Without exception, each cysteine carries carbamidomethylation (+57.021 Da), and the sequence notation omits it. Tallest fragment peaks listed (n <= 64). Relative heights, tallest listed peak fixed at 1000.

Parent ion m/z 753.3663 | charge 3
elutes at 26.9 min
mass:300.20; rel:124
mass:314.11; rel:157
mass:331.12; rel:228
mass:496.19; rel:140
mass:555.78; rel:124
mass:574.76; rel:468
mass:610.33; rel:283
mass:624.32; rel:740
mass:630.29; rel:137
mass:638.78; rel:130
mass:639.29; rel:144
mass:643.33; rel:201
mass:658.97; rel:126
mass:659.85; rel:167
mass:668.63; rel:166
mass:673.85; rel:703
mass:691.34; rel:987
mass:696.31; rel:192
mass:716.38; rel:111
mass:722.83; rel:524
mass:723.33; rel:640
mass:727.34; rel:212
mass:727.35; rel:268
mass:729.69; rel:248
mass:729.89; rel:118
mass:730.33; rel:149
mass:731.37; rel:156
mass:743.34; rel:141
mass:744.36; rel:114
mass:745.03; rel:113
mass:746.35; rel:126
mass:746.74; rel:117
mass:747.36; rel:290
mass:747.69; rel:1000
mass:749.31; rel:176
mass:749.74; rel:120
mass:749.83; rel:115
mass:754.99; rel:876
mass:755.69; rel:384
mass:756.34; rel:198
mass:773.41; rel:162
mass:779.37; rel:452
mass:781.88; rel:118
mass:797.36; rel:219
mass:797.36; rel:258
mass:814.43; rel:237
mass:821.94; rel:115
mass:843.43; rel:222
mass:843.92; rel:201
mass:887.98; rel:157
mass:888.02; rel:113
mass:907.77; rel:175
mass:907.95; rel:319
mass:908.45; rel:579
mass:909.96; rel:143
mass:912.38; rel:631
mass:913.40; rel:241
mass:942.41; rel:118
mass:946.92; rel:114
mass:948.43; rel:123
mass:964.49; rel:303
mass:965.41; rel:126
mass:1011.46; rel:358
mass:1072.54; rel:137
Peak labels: {"b(4)": 331.12, "b(11)^2": 555.78, "y(10)^2": 574.76, "b(12)^2": 624.32, "y(11)-NH3^2": 630.29, "y(11)^2": 638.78, "y(5)": 639.29, "b(13)^2": 673.85, "y(19)^3": 691.34, "y(6)": 696.31, "y(13)^2": 722.83, "y(13)^2+i": 723.33, "y(20)^3": 729.69, "b(14)^2": 731.37, "parent-H2O^3": 747.36, "parent-NH3^3": 747.69, "y(14)^2": 779.37, "b(15)^2": 781.88, "y(7)": 797.36, "b(8)": 814.43, "y(15)^2": 843.43, "y(16)^2": 907.95, "y(16)^2+i": 908.45, "y(8)": 912.38, "y(17)^2": 964.49, "y(9)": 1011.46}
Call: ADGSLEKLPAQHVDTGMGFER
Probability: 99%
Modifications: none
Formula: C96H152N28O33S
Theoretical neutral mass: 2257.0797 Da
Error: -1.2 ppm
Matched intensity: 60%
Bonds covered: 14 of 20
Measured neutral mass: 2257.077 Da

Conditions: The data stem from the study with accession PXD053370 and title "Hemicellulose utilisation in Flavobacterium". In terms of species, the sample is from Flavobacterium sp. F52. Sample details: strain: DSM2064 (UW101); material: whole cells; medium: minimal A medium with glucose. Protease used: trypsin. Data were collected on Orbitrap Fusion.